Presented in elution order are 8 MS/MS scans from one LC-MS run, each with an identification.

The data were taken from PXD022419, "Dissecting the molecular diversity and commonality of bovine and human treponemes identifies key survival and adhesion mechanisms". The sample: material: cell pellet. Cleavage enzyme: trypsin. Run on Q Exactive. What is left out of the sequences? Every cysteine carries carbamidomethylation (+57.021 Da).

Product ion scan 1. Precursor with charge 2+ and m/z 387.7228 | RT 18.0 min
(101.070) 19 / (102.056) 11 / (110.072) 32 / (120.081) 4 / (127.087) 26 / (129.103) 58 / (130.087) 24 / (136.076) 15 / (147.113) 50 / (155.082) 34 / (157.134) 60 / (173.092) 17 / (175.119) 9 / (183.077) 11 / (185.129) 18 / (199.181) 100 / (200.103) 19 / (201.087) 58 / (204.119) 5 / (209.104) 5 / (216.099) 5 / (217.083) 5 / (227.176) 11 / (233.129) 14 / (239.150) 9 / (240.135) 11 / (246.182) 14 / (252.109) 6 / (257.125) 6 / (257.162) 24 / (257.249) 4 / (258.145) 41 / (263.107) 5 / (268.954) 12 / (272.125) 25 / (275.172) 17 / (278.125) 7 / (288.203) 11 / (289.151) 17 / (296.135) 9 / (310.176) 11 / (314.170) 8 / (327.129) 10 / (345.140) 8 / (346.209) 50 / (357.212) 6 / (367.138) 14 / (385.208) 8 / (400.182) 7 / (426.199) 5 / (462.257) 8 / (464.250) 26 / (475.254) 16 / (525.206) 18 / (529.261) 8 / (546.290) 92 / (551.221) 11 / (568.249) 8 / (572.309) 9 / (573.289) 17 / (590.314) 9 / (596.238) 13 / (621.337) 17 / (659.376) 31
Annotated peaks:
mz,ion
147.113,y1 +K
246.182,y2 +V
462.257,y4 +SE
590.314,y5 +Q
185.129,b2 +AI
529.261,b5 +QSE
129.103,y1-H2O
130.087,y1-NH3
357.212,y3-H2O
572.309,y5-H2O
573.289,y5-NH3
157.134,a2
101.070,imm(Q)
102.056,imm(E)
Best hit: AIQSEVK, probability 0.95
Modified residues: none
Elemental formula: C33H59N9O12
Precursor error: +3.5 ppm
Cleavages seen: 4 of 6
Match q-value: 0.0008

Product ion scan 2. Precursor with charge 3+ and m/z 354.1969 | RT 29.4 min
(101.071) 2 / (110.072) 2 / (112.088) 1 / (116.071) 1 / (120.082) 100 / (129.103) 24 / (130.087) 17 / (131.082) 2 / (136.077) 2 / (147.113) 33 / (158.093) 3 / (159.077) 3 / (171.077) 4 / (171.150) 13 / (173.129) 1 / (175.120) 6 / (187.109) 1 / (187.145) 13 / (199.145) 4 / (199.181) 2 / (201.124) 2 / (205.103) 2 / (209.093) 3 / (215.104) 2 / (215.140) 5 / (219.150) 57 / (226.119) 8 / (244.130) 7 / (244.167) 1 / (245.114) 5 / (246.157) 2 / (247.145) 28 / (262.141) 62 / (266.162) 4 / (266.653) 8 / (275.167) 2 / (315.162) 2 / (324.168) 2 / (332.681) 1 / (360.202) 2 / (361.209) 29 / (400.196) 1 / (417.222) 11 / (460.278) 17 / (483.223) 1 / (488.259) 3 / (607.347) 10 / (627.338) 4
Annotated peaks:
mz,ion
175.120,y1 +R
246.157,y2 +A
360.202,y3 +N
417.222,y4 +G
488.259,y5 +A
215.140,b2 +TL
158.093,y1-NH3
400.196,y4-NH3
187.145,a2
112.088,imm(R-NH3)
Best hit: TLLSASAGNAR, probability 0.90 / IRMEAVVDK, probability 0.05
More than one peptide fits the precursor and some of the fragments.
Modified residues: none
Elemental formula: C43H77N15O16
Precursor error: +1.5 ppm
Cleavages seen: 6 of 10
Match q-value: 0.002

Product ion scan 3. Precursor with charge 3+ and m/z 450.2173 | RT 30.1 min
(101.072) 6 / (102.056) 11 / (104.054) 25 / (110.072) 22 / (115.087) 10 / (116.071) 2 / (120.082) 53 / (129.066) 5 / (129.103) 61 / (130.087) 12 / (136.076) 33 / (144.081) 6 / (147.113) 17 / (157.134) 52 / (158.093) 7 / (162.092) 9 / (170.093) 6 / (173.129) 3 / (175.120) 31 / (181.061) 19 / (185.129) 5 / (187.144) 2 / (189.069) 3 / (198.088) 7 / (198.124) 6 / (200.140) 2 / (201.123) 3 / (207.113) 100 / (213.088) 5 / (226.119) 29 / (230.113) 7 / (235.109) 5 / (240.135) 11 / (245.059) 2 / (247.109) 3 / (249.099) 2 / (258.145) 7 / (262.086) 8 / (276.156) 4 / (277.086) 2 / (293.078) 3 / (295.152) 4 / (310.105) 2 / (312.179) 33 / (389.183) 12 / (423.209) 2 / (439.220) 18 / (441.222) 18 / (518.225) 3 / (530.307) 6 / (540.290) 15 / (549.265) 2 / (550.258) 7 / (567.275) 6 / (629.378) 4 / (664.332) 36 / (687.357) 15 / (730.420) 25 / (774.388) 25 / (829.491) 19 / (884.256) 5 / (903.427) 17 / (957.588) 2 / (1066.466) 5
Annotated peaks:
mz,ion
175.120,y1 +R
312.179,y2 +H
441.222,y3 +E
540.290,y4 +V
687.357,y5 +F
774.388,y6 +S
903.427,y7 +E
185.129,b2 +AI
158.093,y1-NH3
295.152,y2-NH3
423.209,y3-H2O
157.134,a2
102.056,imm(E)
104.054,imm(M)
110.072,imm(H)
120.082,imm(F)
Best hit: AINM[+15.9949]ESFVEHR, probability 0.99
Modified residues: oxidation on M4
Elemental formula: C57H89N17O19S
Precursor error: +4.4 ppm
Cleavages seen: 8 of 10
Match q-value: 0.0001
Further peaks fit a co-eluting peptide: MGAEKVTVQNLR, 3+, precursor 449.25. Ions: b2 189.069, y4 530.307, y5 629.378, y6 730.420, y7 829.491, y8 957.588

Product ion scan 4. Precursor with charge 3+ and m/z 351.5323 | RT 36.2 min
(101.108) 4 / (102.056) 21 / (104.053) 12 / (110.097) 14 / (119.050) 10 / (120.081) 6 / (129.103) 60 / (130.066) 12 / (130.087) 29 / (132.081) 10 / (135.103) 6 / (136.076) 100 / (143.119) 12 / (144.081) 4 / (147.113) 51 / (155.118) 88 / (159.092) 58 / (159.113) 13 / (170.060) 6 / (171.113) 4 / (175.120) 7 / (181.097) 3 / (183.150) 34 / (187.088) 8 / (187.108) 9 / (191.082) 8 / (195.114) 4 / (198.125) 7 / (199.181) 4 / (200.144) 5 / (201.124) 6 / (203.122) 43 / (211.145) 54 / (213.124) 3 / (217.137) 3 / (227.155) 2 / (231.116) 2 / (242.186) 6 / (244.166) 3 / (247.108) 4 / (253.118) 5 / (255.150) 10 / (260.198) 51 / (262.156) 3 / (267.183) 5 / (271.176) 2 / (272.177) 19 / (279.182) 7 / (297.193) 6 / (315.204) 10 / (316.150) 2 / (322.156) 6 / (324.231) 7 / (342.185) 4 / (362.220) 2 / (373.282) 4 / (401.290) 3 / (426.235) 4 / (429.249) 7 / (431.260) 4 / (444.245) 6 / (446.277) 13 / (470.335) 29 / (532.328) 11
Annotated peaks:
mz,ion
147.113,y1 +K
260.198,y2 +L
446.277,y3 +W
315.204,b3 +KSV
444.245,b4 +E
129.103,y1-H2O
130.087,y1-NH3
242.186,y2-H2O
429.249,y3-NH3
198.125,b2-H2O
297.193,b3-H2O
426.235,b4-H2O
101.108,a1
316.150,internal SVE
102.056,imm(E)
136.076,imm(Y)
159.092,imm(W)
Best hit: KSVEYWLK, probability 0.99
Modified residues: none
Elemental formula: C51H77N11O13
Precursor error: +4.6 ppm
Cleavages seen: 5 of 7
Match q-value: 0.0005

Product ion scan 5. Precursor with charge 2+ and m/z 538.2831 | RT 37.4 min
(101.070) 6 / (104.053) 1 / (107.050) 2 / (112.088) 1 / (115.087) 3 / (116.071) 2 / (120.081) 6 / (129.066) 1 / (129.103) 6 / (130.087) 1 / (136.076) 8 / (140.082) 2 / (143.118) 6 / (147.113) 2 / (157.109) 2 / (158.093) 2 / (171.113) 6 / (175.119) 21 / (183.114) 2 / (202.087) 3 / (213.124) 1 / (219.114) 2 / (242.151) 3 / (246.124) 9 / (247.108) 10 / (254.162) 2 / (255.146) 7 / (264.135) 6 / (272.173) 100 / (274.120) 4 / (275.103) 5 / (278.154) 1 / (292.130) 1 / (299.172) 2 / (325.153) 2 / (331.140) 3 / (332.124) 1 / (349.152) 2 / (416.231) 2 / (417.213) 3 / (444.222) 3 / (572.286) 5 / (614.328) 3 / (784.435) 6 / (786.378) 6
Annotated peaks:
mz,ion
175.119,y1 +R
272.173,y2 +P
614.328,y5 +QVD
784.435,y7 +GL
292.130,b2 +QY
349.152,b3 +G
157.109,y1-H2O
158.093,y1-NH3
254.162,y2-H2O
255.146,y2-NH3
274.120,b2-H2O
275.103,b2-NH3
331.140,b3-H2O
332.124,b3-NH3
444.222,b4-H2O
572.286,b5-H2O
786.378,b7-H2O
101.070,a1
264.135,a2
143.118,internal GL-CO
171.113,internal GL
242.151,internal LQ
299.172,internal GLQ
112.088,imm(R-NH3)
136.076,imm(Y)
Best hit: QYGLQVDPR, probability 0.99
Modified residues: none
Elemental formula: C47H74N14O15
Precursor error: +5.4 ppm
Cleavages seen: 5 of 8
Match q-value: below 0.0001

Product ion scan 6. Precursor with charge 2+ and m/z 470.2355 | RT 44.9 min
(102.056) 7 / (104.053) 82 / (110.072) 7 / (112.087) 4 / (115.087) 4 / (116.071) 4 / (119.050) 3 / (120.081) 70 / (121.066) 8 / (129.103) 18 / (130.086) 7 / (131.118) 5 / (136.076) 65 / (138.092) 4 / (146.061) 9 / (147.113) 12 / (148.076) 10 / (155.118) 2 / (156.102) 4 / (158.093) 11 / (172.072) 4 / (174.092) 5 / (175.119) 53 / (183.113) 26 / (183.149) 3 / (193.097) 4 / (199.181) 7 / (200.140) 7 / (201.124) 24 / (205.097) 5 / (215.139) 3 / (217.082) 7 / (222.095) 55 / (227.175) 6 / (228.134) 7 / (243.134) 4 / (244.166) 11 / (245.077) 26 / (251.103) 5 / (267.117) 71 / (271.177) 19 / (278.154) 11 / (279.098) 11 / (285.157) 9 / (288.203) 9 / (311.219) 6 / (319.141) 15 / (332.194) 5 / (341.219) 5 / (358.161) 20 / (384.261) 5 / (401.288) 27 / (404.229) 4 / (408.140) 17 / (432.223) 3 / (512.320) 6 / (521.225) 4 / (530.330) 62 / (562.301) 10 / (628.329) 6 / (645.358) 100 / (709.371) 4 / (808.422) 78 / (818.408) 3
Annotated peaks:
mz,ion
175.119,y1 +R
288.203,y2 +L
401.288,y3 +L
530.330,y4 +E
645.358,y5 +D
808.422,y6 +Y
158.093,y1-NH3
271.177,y2-NH3
384.261,y3-NH3
512.320,y4-H2O
628.329,y5-NH3
267.117,a2
199.181,internal LL-CO
215.139,internal EL-CO
217.082,internal DE-CO
227.175,internal LL
243.134,internal EL
245.077,internal DE
251.103,internal YD-CO
279.098,internal YD
358.161,internal DEL
408.140,internal YDE
521.225,internal YDEL
102.056,imm(E)
104.053,imm(M)
112.087,imm(R-NH3)
136.076,imm(Y)
Best hit: MYDELLR, probability 0.99
Modified residues: none
Elemental formula: C41H66N10O13S
Precursor error: +3.5 ppm
Cleavages seen: 6 of 6
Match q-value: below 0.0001

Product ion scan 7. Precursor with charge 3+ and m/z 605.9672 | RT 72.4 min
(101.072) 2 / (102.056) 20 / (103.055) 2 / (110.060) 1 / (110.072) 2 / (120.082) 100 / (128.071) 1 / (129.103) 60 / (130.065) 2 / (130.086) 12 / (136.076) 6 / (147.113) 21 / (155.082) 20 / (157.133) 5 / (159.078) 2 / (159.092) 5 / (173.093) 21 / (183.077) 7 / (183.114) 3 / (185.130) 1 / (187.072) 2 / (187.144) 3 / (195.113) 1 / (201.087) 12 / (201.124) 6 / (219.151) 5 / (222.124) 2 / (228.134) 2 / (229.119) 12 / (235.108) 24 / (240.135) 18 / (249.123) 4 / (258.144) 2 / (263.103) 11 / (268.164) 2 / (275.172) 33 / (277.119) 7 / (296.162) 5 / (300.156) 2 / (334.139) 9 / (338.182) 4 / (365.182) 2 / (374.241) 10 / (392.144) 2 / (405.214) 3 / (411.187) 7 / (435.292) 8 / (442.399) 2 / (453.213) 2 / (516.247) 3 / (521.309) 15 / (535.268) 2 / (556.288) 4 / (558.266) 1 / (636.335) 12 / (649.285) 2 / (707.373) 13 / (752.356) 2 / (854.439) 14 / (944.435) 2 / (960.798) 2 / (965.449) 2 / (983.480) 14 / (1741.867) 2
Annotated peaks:
mz,ion
147.113,y1 +K
275.172,y3 +GA
374.241,y4 +V
521.309,y5 +F
636.335,y6 +D
707.373,y7 +A
854.439,y8 +F
983.480,y9 +E
556.288,y10^2+ +K
201.087,b2 +EA
129.103,y1-H2O
130.086,y1-NH3
201.124,y2-NH3
258.144,y3-NH3
183.077,b2-H2O
296.162,b3-H2O
411.187,b4-H2O
944.435,b8-H2O
102.056,a1
173.093,a2
157.133,internal AL-CO
159.078,internal AD-CO
185.130,internal AL
187.072,internal AD
228.134,internal VGA
229.119,internal LD
235.108,internal DF-CO
249.123,internal FE-CO
263.103,internal DF
277.119,internal FE
300.156,internal ALD
334.139,internal FAD
392.144,internal DFE
405.214,internal FEK
120.082,imm(F)
Best hit: EALDFEKEFADFVGAK, probability 0.99
Modified residues: none
Elemental formula: C84H122N18O27
Precursor error: +3.9 ppm
Cleavages seen: 10 of 15
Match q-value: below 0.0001

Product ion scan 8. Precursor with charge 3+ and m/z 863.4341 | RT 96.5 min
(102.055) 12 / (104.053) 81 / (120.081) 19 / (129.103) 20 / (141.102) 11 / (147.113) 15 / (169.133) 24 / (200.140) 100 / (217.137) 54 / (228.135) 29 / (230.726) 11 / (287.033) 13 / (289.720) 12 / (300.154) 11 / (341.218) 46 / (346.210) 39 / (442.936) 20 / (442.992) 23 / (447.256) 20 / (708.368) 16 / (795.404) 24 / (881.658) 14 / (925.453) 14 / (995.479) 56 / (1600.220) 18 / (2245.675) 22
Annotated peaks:
mz,ion
147.113,y1 +K
346.210,y3 +AQ
447.256,y4 +T
708.368,y6 +NF
795.404,y7 +S
995.479,y9 +AE
228.135,b2 +NL
341.218,b3 +L
129.103,y1-H2O
200.140,a2
300.154,internal IAD
102.055,imm(E)
104.053,imm(M)
120.081,imm(F)
Best hit: NLLTTQFTMIADMIAESNFTAQK, probability 0.90
Modified residues: none
Elemental formula: C113H182N28O37S2
Precursor error: +5.5 ppm
Cleavages seen: 8 of 22
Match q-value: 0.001